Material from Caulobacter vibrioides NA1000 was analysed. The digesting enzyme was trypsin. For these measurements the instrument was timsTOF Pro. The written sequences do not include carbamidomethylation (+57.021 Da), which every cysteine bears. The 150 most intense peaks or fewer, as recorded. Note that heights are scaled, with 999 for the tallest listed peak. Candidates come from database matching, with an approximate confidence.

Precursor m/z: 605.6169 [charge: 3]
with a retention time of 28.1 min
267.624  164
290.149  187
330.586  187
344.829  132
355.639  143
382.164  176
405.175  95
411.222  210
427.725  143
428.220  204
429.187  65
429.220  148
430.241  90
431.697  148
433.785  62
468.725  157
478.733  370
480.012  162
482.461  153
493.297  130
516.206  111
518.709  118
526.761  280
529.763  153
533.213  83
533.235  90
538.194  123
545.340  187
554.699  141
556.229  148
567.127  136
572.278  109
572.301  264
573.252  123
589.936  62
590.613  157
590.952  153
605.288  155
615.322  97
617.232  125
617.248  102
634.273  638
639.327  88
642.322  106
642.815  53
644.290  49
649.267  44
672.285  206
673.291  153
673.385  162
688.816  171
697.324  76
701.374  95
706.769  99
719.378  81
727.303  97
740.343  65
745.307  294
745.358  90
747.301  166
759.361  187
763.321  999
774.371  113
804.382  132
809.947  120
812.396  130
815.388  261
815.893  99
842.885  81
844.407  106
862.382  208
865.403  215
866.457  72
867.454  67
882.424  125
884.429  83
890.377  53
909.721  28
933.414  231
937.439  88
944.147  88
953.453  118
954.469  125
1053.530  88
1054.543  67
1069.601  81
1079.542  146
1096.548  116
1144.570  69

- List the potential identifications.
  * WGYGHAPLAVETQDDR | 0.99

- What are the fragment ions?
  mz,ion
763.321,y6
634.273,y5
745.307,y6-H2O
526.761,b10^2+
933.414,y8
862.382,y7
672.285,b6
290.149,y2
382.164,y6^2+
673.291,b6 isotope
431.697,y7^2+
882.424,b8
953.453,b9
516.206,y4-NH3
572.278,y10^2+
617.248,y5-NH3
405.175,y3
533.235,y4
697.324,b13-NH3^2+
429.187,internal YGHA
644.290,a6

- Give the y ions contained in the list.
  y2, y3, y4, y5, y6, y7, y8 and y10.

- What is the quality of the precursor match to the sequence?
  Theoretical m/z 605.6201; mass error -5.2 ppm.

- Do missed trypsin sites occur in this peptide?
  Count: 0.

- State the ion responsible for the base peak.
  m/z 763.321: y6, the last 6 residues (ETQDDR), charge 1+.